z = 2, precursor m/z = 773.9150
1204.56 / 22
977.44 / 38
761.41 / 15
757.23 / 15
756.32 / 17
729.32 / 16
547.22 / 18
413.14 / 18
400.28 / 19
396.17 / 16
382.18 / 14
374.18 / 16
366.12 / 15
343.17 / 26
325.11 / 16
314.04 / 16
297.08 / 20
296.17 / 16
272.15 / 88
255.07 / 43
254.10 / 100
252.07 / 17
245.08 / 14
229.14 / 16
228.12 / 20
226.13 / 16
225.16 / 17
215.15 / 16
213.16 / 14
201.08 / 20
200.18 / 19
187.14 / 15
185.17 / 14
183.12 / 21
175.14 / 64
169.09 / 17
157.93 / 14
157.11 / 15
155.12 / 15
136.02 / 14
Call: [Acetyl]-TQANLSETLFKPR
Confidence in the match: good, 90%
Not ruled out: [Acetyl]-TQANLSETLFPKR (speculative, 5%)
These differ by one swap of neighbours.
Modified residues: acetylation on the N-terminus; Formula: C68H111N19O22; Calculated monoisotopic mass: 1545.8151 Da; Cleavages seen: 6 of 12; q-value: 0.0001; Protein: Esterase FrsA (frsA, Q8X7N7); Residues: 2-14; Taxon: Escherichia coli; Observed mass: 1545.815 Da
Peak assignments (top candidate): 157.11 y(1)-H2O, 175.14 y(1), 254.10 b(2)-H2O or y(2)-H2O, 272.15 y(2) or b(2), 325.11 b(3)-H2O, 343.17 b(3), 382.18 y(3)-H2O, 400.28 y(3), 547.22 y(4), 761.41 y(6), 977.44 y(8), 1204.56 y(10)

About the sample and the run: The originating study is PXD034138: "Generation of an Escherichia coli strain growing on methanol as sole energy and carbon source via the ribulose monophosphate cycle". Source species: Escherichia coli. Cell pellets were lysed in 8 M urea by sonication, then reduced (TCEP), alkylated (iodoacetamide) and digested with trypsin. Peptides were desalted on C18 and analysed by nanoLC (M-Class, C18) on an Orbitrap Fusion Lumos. Experimental condition: material: cells. The proteins were cleaved with trypsin. MS/MS acquired on Orbitrap Fusion Lumos. Fragment masses are of low resolution, good to about 0.5 m/z.